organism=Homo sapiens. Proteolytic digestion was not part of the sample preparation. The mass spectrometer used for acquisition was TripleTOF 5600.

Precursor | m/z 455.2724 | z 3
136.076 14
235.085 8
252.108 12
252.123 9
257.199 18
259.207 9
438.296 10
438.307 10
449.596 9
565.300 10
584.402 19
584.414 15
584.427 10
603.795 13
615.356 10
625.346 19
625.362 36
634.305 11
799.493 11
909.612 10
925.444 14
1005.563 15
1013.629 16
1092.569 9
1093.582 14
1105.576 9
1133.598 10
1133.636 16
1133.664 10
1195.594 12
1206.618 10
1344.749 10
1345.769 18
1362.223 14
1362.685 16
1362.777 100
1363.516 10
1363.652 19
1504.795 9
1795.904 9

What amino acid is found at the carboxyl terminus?
K = lysine.

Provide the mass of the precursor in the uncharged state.
That works out to 1362.795 Da: (m/z − 1.00728) × 3.

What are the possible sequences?
NHVTLSQPKIVK
Posterior probability: 0.99
Next best: none in contention

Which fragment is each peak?
625.362 -> y11^2+, 1013.629 -> y9, 1005.563 -> b9, 584.414 -> y5, 252.108 -> b2, 634.305 -> b6-H2O, 799.493 -> y7, 565.300 -> b5, 438.307 -> internal PKIV, 449.596 -> prec-NH3^3+, 235.085 -> b2-NH3

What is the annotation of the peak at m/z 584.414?
For m/z 584.414, the assignment is y5: the last 5 residues (PKIVK), charge 1+.

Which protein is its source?
Beta-2-microglobulin (B2M, P61769), residues 103 to 114.

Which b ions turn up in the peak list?
b2, b5 and b9.

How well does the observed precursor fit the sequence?
Error -2.2 ppm vs. calculated m/z 455.2734.